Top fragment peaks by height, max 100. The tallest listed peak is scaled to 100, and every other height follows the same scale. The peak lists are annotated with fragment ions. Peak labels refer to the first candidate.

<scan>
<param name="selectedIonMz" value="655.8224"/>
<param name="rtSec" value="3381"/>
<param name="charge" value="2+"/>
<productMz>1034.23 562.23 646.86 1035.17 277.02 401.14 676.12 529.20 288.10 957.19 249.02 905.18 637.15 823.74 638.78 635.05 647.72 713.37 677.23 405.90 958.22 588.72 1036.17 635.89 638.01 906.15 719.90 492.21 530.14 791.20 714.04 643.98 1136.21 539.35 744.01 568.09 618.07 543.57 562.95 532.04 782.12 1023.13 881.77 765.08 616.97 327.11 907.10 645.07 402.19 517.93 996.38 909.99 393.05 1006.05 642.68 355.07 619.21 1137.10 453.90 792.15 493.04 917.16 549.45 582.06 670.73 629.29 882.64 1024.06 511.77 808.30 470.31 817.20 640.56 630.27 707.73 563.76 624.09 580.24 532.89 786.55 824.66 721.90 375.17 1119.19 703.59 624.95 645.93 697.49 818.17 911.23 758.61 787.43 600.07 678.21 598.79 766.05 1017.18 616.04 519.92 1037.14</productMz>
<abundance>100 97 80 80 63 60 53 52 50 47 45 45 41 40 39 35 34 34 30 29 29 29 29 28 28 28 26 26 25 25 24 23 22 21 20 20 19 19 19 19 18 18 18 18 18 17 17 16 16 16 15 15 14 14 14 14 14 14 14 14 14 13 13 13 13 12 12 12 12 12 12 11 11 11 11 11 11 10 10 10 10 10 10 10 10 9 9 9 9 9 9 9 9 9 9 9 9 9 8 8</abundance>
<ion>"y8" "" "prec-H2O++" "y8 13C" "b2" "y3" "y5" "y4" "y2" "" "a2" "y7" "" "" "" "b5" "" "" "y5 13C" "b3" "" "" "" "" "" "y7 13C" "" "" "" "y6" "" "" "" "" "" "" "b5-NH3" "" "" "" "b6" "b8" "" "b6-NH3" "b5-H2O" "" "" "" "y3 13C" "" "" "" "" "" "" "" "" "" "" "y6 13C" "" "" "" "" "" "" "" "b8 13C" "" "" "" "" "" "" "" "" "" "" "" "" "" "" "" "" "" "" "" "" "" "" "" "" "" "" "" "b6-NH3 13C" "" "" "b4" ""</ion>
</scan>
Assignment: FEENDFQILR
P(correct): 99%
Elemental formula: C59H87N15O19
Theoretical neutral mass: 1309.6303 Da
Precursor mass error: -0.0 ppm
Precursor neutral mass: 1309.630 Da

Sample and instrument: The digest was prepared with trypsin. Fragmentation used: CID. Fragment m/z values are accurate only to about 0.5.